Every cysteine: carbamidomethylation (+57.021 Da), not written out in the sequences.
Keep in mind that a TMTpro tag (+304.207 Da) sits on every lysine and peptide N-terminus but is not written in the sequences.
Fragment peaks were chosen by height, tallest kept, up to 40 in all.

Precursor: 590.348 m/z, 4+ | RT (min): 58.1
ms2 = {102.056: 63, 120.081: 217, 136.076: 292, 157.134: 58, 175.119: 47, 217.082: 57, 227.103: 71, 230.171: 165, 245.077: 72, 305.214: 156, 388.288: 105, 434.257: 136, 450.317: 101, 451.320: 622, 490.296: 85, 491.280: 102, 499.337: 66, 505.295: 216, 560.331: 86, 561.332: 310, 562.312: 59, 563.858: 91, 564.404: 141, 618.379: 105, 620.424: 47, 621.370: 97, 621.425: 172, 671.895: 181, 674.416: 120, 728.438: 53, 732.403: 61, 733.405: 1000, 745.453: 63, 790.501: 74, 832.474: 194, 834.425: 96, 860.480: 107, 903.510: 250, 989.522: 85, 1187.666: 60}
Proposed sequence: EALDVAITDENKK [99%]
Chemical formula: C85[13C]21H179N19[15N]6O33; Calculated monoisotopic mass: 2357.3624 Da; Share of listed intensity explained: 55%; Cleavages seen: 11 of 12; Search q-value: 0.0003; Neutral mass: 2357.363 Da; Stretches of unproven order: N11-K12
Annotation: 102.056 imm(E), 217.082 int. TD, 245.077 int. DE, 305.214 cleaved tag, 434.257 b1, 451.320 y1, 499.337 y3^2, 505.295 b2, 563.858 y4^2, 618.379 b3, 621.370 y5^2, 671.895 y6^2, 728.438 y7^2, 733.405 b4, 832.474 b5, 903.510 b6

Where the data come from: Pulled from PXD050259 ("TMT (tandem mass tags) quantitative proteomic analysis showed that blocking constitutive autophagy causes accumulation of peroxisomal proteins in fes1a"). The specimen is from Arabidopsis thaliana. Nine-day-old seedlings were lysed in SDT buffer, digested with trypsin by FASP, and 100 µg peptides per sample were TMT-labelled. The pooled peptides were fractionated and analysed by LC-MS/MS on a Q Exactive HF. Conditions of this sample: material: seedlings; medium: MS solid medium. Digestion enzyme: trypsin. Fragmentation: HCD; instrument: Q Exactive HF.